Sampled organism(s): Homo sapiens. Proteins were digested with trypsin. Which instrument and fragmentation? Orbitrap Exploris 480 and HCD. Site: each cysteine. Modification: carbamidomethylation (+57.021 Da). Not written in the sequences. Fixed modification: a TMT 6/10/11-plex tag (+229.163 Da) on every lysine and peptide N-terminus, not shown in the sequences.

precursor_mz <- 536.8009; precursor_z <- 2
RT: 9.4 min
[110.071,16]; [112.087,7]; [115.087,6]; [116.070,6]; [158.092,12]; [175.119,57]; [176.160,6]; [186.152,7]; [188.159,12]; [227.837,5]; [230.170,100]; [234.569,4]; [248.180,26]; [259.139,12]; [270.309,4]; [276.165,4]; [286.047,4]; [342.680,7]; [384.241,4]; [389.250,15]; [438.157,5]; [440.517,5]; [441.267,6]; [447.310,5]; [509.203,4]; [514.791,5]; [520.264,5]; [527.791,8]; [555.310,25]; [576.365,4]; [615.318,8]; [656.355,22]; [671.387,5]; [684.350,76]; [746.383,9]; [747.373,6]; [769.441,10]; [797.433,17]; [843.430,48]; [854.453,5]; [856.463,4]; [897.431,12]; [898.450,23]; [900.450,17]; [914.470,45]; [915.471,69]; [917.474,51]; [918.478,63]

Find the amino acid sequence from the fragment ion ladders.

Converting the precursor at m/z 536.8009 (2+) to neutral mass gives 1071.587 Da.

y ions read from the C-terminal end; the starting point is water plus a proton (19.018):
y1 175.119: +156.101 = R
y2 276.165: +101.046 = T
y3 389.250: +113.085 = L/I
y? 746.383: +357.133 = unidentified residues
Remaining mass between the last y ion and MH+: 326.21 = P with the terminal +229.16

b ions: N-terminus first, starting mass one proton (1.007):
b2 384.241: +383.234 = a mass that would fit G + P, after taking off the terminal +229.16
b3 441.267: +57.026 = G
b4 555.310: +114.043 = N
b5 684.350: +129.040 = E
b6 797.433: +113.083 = L/I
Last b ion to whole peptide (MH+, less water): 257.15 = a mass that would fit R + T

From b 384.241, y 746.383 and the neutral mass: 57.02 = G

Assigned peptide PGGNEITR, theoretical mass 1071.588 Da. These steps cannot tell L from I.

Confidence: 0.99
Peak assignments: 112.087 is imm R-17 | 158.092 is y1-17 | 175.119 is y1 | 230.170 is intact tag | 259.139 is y2-17 | 276.165 is y2 | 384.241 is b2 | 389.250 is y3 | 441.267 is b3 | 527.791 is precursor-18^2 | 555.310 is b4 | 615.318 is y5-17 | 656.355 is a5 | 684.350 is b5 | 746.383 is y7 | 769.441 is a6 | 797.433 is b6